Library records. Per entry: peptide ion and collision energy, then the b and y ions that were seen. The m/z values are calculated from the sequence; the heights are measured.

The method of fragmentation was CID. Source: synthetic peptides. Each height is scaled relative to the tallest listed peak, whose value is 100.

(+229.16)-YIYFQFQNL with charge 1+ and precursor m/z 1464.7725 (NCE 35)
506.318[22] [b(2)];
669.381[48] [b(3)];
796.399[1] [y(6)];
816.449[49] [b(4)];
944.508[100] [b(5)];
959.462[2] [y(7)];
1072.546[2] [y(8)];
1091.576[72] [b(6)];
1219.635[91] [b(7)];
1333.678[72] [b(8)]

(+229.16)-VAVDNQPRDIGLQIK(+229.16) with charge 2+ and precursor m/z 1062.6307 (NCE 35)
329.239[5] [b(1)];
376.276[12] [y(1)];
400.276[6] [b(2)];
489.360[8] [y(2)];
499.344[6] [b(3)];
612.830[1] [b(9)^2];
614.371[33] [b(4)];
617.418[6] [y(3)];
634.898[3] [y(9)^2];
698.927[1] [y(10)^2];
728.414[6] [b(5)];
730.502[3] [y(4)];
754.425[1] [b(12)^2];
755.949[100] [y(11)^2];
787.524[11] [y(5)];
813.462[5] [y(12)^2];
818.454[15] [b(13)^2];
856.473[13] [b(6)];
862.996[2] [y(13)^2];
874.996[8] [b(14)^2];
898.515[8] [y(14)^2];
900.608[33] [y(6)];
953.525[1] [b(7)];
1015.635[7] [y(7)];
1109.626[4] [b(8)];
1224.653[33] [b(9)];
1268.789[18] [y(9)];
1337.737[5] [b(10)];
1394.759[3] [b(11)];
1396.847[2] [y(10)];
1507.843[6] [b(12)];
1510.890[34] [y(11)];
1625.917[7] [y(12)];
1635.902[7] [b(13)];
1724.986[3] [y(13)];
1748.986[9] [b(14)];
1796.023[7] [y(14)]

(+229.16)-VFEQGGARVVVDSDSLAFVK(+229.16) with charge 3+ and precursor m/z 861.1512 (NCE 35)
329.239[5] [b(1)];
376.276[15] [y(1)];
475.344[11] [y(2)];
476.307[6] [b(2)];
537.798[8] [b(8)^2];
587.333[4] [b(9)^2];
605.350[8] [b(3)];
622.413[18] [y(3)];
636.867[7] [b(10)^2];
686.401[4] [b(11)^2];
693.450[17] [y(4)];
733.408[4] [b(4)];
743.914[100] [b(12)^2];
754.432[2] [y(12)^2];
787.430[4] [b(13)^2];
790.430[2] [b(5)];
806.534[5] [y(5)];
832.483[3] [y(13)^2];
844.944[40] [b(14)^2];
847.451[4] [b(6)];
888.460[13] [b(15)^2];
893.566[26] [y(6)];
896.512[2] [y(15)^2];
918.488[2] [b(7)];
925.023[3] [y(16)^2];
945.002[16] [b(16)^2];
980.521[39] [b(17)^2];
989.052[10] [y(17)^2];
1008.593[2] [y(7)];
1053.573[12] [y(18)^2];
1095.625[32] [y(8)];
1103.589[11] [b(19)^2];
1127.107[19] [y(19)^2];
1210.652[4] [y(9)];
1272.726[1] [b(10)];
1309.720[2] [y(10)];
1408.788[1] [y(11)];
1486.822[2] [b(12)];
1688.880[1] [b(14)]

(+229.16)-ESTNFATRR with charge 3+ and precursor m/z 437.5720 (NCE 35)
166.114[2] [y(2)^2];
175.119[56] [y(1)];
216.638[6] [y(3)^2];
252.156[8] [y(4)^2];
325.690[23] [y(5)^2];
331.220[11] [y(2)];
359.213[22] [b(1)];
382.712[19] [y(6)^2];
446.245[17] [b(2)];
476.752[44] [y(8)^2];
503.305[27] [y(4)];
547.292[41] [b(3)];
568.799[100] [b(8)^2];
650.373[6] [y(5)];
661.335[91] [b(4)];
764.416[1] [y(6)];
808.404[15] [b(5)];
879.441[6] [b(6)];
980.489[4] [b(7)]

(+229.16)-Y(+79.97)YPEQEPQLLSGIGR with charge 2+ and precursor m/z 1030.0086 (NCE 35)
402.246[3] [y(4)];
470.782[2] [y(9)^2];
473.200[14] [b(1)];
489.278[7] [y(5)];
602.362[5] [y(6)];
636.263[17] [b(2)];
715.446[6] [y(7)];
733.316[1] [b(3)];
843.505[1] [y(8)];
862.359[18] [b(4)];
940.557[56] [y(9)];
990.417[100] [b(5)];
1069.600[11] [y(10)];
1119.460[38] [b(6)];
1197.659[13] [y(11)];
1326.701[2] [y(12)];
1344.571[4] [b(8)];
1423.754[30] [y(13)];
1457.655[5] [b(9)];
1570.739[7] [b(10)];
1586.817[11] [y(14)];
1827.877[2] [b(13)];
1884.898[2] [b(14)]

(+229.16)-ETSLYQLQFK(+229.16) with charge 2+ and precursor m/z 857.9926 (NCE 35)
359.213[38] [b(1)];
376.276[57] [y(1)];
460.260[23] [b(2)];
523.344[90] [y(2)];
528.308[1] [y(6)^2];
547.292[47] [b(3)];
651.403[83] [y(3)];
660.377[82] [b(4)];
764.487[86] [y(4)];
823.440[81] [b(5)];
892.545[66] [y(5)];
951.498[100] [b(6)];
1055.609[99] [y(6)];
1064.583[67] [b(7)];
1168.693[32] [y(7)];
1192.641[75] [b(8)];
1255.725[41] [y(8)];
1339.710[41] [b(9)];
1356.772[49] [y(9)]

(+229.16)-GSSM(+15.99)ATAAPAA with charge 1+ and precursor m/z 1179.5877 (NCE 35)
461.256[1] [b(3)];
608.291[2] [b(4)];
679.328[4] [b(5)];
780.376[10] [b(6)];
851.413[32] [b(7)];
922.450[100] [b(8)];
1019.503[1] [b(9)];
1090.540[12] [b(10)]

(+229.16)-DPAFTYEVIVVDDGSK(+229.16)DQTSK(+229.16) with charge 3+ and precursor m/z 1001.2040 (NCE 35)
345.197[22] [b(1)];
376.276[9] [y(1)];
442.250[2] [b(2)];
463.308[9] [y(2)];
513.287[6] [b(3)];
564.355[6] [y(3)];
582.853[1] [y(6)^2];
626.369[2] [y(7)^2];
654.880[99] [y(8)^2];
660.355[13] [b(4)];
692.414[29] [y(4)];
712.393[52] [y(9)^2];
761.403[10] [b(5)];
769.907[8] [y(10)^2];
807.441[10] [y(5)];
819.441[13] [y(11)^2];
868.975[16] [y(12)^2];
924.466[7] [b(6)];
925.517[13] [y(13)^2];
975.051[13] [y(14)^2];
1039.573[5] [y(15)^2];
1053.509[25] [b(7)];
1098.085[10] [b(16)^2];
1121.104[10] [y(16)^2];
1152.578[29] [b(8)];
1155.599[62] [b(17)^2];
1164.699[4] [y(6)];
1171.628[14] [y(17)^2];
1219.628[5] [b(18)^2];
1245.162[5] [y(18)^2];
1251.731[6] [y(7)];
1265.661[17] [b(9)];
1270.152[6] [b(19)^2];
1280.681[3] [y(19)^2];
1308.752[12] [y(8)];
1313.668[5] [b(20)^2];
1329.207[100] [y(20)^2];
1364.730[14] [b(10)];
1423.779[42] [y(9)];
1463.798[7] [b(11)];
1538.806[15] [y(10)];
1578.825[14] [b(12)];
1637.875[11] [y(11)];
1693.852[34] [b(13)];
1736.943[6] [y(12)];
1850.027[3] [y(13)]

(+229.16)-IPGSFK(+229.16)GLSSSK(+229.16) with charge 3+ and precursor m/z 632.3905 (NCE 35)
343.254[12] [b(1)];
376.276[1] [y(1)];
463.308[1] [y(2)];
544.847[2] [b(6)^2];
550.340[2] [y(3)];
573.358[2] [b(7)^2];
582.871[2] [y(7)^2];
637.372[2] [y(4)];
656.405[1] [y(8)^2];
673.416[2] [b(9)^2];
699.922[3] [y(9)^2];
728.432[2] [y(10)^2];
776.959[100] [y(11)^2];
807.477[3] [y(6)];
1398.836[1] [y(9)]

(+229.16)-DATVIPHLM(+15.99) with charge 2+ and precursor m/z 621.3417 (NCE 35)
279.137[9] [y(2)];
345.197[2] [b(1)];
413.728[3] [y(7)^2];
416.196[6] [y(3)];
449.247[6] [y(8)^2];
482.277[61] [b(7)^2];
513.249[54] [y(4)];
517.282[8] [b(3)];
538.819[29] [b(8)^2];
729.434[100] [b(5)];
826.487[3] [b(6)];
897.486[2] [y(8)];
963.546[11] [b(7)]

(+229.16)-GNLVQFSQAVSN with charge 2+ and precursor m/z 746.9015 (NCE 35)
220.093[15] [y(2)];
319.161[15] [y(3)];
390.198[15] [y(4)];
514.319[23] [b(3)];
518.257[15] [y(5)];
605.289[46] [y(6)];
613.387[100] [b(4)];
741.446[15] [b(5)];
880.416[62] [y(8)];
888.514[85] [b(6)];
975.546[31] [b(7)];
979.484[15] [y(9)];
1103.605[46] [b(8)];
1174.642[54] [b(9)];
1273.710[100] [b(10)]